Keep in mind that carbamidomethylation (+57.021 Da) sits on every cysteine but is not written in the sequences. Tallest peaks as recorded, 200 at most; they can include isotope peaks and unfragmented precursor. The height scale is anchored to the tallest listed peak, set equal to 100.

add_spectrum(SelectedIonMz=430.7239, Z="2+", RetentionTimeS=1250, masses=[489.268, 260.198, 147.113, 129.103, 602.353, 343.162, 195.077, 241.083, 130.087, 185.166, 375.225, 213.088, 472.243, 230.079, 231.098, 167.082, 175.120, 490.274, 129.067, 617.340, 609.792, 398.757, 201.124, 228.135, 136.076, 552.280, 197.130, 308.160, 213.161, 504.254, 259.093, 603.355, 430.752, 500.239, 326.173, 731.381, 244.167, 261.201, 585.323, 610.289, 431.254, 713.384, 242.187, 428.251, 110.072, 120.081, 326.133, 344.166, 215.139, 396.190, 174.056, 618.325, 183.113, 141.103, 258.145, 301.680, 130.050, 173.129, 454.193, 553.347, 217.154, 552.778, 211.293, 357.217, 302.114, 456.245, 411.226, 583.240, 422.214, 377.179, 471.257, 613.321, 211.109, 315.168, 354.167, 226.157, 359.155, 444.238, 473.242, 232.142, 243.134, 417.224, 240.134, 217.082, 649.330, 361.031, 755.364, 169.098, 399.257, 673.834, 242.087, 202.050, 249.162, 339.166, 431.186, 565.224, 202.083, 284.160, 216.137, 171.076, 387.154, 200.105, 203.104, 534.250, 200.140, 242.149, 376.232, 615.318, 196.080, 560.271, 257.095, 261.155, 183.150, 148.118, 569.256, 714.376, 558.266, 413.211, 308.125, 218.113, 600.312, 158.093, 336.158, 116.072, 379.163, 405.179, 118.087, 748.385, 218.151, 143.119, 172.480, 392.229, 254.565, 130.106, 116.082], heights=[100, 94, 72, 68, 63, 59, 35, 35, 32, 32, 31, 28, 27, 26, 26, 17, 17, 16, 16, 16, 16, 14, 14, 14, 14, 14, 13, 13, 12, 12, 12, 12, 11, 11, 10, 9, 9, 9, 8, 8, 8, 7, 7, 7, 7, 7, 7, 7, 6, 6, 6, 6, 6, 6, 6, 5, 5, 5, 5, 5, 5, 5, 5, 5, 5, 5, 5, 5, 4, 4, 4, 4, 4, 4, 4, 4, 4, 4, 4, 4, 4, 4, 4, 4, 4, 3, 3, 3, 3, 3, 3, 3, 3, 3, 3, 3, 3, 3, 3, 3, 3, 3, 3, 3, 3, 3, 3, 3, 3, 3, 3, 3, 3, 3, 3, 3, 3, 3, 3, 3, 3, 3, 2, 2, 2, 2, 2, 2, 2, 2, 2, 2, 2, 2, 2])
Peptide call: EEINDIK
ID confidence: almost certain, 99%
Mods: none
Formula: C36H61N9O15
Monoisotopic mass: 859.4287 Da
Precursor error: +5.3 ppm
Intensity explained: 56%
Bond coverage: 5 of 6
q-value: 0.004
Source protein: Cyclic GMP-AMP synthase (CGAS, Q8N884)
Protein positions: 286-292
Organism: Homo sapiens
Neutral mass: 859.433 Da
Stretches of unproven order: none
Fragment matches: 489.268 = y4, 260.198 = y2, 147.113 = y1, 129.103 = y1-H2O, 602.353 = y5, 343.162 = int(IND), 241.083 = b2-H2O, 130.087 = y1-NH3, 375.225 = y3, 472.243 = y4-NH3, 230.079 = int(ND), 231.098 = a2, 490.274 = y4 isotope, 228.135 = int(IN), 259.093 = b2, 603.355 = y5 isotope, 261.201 = y2 isotope, 585.323 = y5-NH3, 713.384 = y6-H2O, 242.187 = y2-H2O, 344.166 = int(IND) isotope, 215.139 = int(EI-CO), 301.680 = y5²⁺, 357.217 = y3-H2O, 456.245 = int(INDI), 583.240 = b5-H2O, 422.214 = parent-NH3²⁺, 471.257 = y4-H2O, 354.167 = b3-H2O, 473.242 = y4-NH3 isotope, 243.134 = int(EI), 242.087 = b2-H2O isotope, 202.083 = int(ND-CO), 200.140 = int(IN-CO), 376.232 = y3 isotope, 148.118 = y1 isotope, 714.376 = y6-NH3, 130.106 = y1-H2O isotope

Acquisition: The specimen is from Homo sapiens. Peptides were generated by digestion with trypsin. These are HCD spectra acquired on Q Exactive.